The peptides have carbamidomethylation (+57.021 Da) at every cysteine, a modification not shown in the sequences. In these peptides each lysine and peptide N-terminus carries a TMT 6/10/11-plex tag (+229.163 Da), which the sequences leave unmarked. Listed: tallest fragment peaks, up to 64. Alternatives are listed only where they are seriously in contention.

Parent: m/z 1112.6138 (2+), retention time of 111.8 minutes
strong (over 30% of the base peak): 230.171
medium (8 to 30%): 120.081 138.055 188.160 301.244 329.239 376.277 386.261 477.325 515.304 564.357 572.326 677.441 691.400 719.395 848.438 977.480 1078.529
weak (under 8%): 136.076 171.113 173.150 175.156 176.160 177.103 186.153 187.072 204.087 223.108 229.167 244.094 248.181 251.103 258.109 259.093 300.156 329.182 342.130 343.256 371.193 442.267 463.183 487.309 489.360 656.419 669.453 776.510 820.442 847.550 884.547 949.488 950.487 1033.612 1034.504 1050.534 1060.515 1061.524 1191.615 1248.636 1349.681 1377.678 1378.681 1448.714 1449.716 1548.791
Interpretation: VGEGFEETLGEAVISTK
How sure: 50%
Could also be: VGEGFEETLGEAVLSTK - 50%
Ions assigned, assuming the first: 376.277 -> y1; 477.325 -> y2; 564.357 -> y3; 677.441 -> y4; 776.510 -> y5; 847.550 -> y6; 1033.612 -> y8; 329.239 -> b1; 386.261 -> b2; 515.304 -> b3; 572.326 -> b4; 719.395 -> b5; 848.438 -> b6; 977.480 -> b7; 1078.529 -> b8; 1191.615 -> b9; 1248.636 -> b10; 1377.678 -> b11; 1448.714 -> b12; 1060.515 -> b8-H2O; 301.244 -> a1; 487.309 -> a3; 691.400 -> a5; 820.442 -> a6; 949.488 -> a7; 1050.534 -> a8; 1349.681 -> a11; 171.113 -> int LG; 187.072 -> int GE; 244.094 -> int GEG; 258.109 -> int GEA; 259.093 -> int EE; 300.156 -> int LGE; 371.193 -> int LGEA; 463.183 -> int EGFE; 120.081 -> Imm-F; 230.171 -> tag ion; 1061.524 -> b8-H2O M+1; 1378.681 -> b11 M+1

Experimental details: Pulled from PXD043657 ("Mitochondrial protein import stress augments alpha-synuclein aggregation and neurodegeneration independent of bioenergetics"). Derived from Mus musculus. Cleavage enzyme: trypsin. The instrument used was Orbitrap Fusion Lumos.